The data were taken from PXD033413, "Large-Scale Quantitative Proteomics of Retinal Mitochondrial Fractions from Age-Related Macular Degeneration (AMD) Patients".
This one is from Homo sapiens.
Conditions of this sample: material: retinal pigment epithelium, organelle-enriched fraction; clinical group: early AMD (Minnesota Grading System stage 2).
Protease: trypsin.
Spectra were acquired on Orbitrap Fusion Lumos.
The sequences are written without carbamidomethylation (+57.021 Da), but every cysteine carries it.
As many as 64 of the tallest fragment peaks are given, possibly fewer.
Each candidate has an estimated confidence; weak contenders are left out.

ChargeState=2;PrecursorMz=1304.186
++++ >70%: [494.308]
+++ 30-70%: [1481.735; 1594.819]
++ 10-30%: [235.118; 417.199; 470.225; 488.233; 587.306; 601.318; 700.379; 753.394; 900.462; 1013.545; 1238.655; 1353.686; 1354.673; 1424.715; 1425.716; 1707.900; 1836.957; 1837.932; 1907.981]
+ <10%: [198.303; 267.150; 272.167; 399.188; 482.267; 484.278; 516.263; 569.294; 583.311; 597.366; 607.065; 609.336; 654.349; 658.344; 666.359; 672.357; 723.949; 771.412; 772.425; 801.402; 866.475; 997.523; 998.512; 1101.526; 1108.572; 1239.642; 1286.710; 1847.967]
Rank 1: VTSEVALAEILGADLQMLSGDPHLK, probability 99%
Modified residues: none
Chemical formula: C114H191N29O38S
Theoretical neutral mass: 2606.3626 Da
Taxon: Homo sapiens
Precursor neutral mass: 2606.357 Da
Identified fragments: 494.308: y4 | 609.336: y5 | 666.359: y6 | 753.394: y7 | 866.475: y8 | 997.523: y9 | 1238.655: y11 | 1353.686: y12 | 1424.715: y13 | 1481.735: y14 | 1594.819: y15 | 1707.900: y16 | 1836.957: y17 | 1907.981: y18 | 417.199: b4 | 516.263: b5 | 587.306: b6 | 700.379: b7 | 771.412: b8 | 900.462: b9 | 1013.545: b10 | 399.188: b4-H2O | 569.294: b6-H2O | 1837.932: b18-NH3 | 235.118: PH internal | 1425.716: y13 M+1